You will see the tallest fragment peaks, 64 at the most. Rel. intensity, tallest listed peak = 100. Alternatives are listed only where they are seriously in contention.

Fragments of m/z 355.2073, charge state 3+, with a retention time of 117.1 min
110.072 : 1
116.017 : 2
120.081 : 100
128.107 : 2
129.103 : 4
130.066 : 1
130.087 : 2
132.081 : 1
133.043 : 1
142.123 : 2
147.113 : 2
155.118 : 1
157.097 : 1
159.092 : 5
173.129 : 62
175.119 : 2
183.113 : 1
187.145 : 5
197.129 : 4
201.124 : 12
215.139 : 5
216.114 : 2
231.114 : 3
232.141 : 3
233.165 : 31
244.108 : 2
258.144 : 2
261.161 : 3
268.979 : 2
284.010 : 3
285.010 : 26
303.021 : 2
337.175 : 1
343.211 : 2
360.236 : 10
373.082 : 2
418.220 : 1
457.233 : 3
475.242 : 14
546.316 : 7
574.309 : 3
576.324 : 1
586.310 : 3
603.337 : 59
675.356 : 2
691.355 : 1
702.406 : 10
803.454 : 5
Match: FITVGWGRK
Assignment confidence: 99%
Formula: C51H78N14O11
Calculated mass: 1062.5974 Da
Mass error: +2.5 ppm
Share of listed intensity explained: 81%
Backbone bonds with an ion: 6 of 8
Organism: Homo sapiens
Order not shown by the fragments: F1-I2, G7-R8
Annotated peaks: 120.081: imm F | 173.129: int(TV-CO) | 603.337: y5 | 233.165: a2 | 201.124: int(TV) | 360.236: y3 | 702.406: y6 | 546.316: y4 | 159.092: imm W | 187.145: int(IT-CO) | 803.454: y7 | 215.139: int(IT) | 129.103: y1-H2O | 197.129: int(IT-H2O) | 586.310: y5-NH3 | 261.161: b2 | 457.233: int(GWGR) | 216.114: int(GW-CO) | 244.108: int(GW) | 258.144: int(TVG) | 147.113: y1 | 343.211: y3-NH3 | 130.087: y1-NH3 | 183.113: int(TV-H2O) | 157.097: int(VG)

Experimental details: The material is from Homo sapiens. Sample conditions: strain: HEK293T; material: cells; method: Q Exactive, data-dependent MS/MS. Enzymatic digestion was performed using trypsin. Peptide fragmentation: HCD.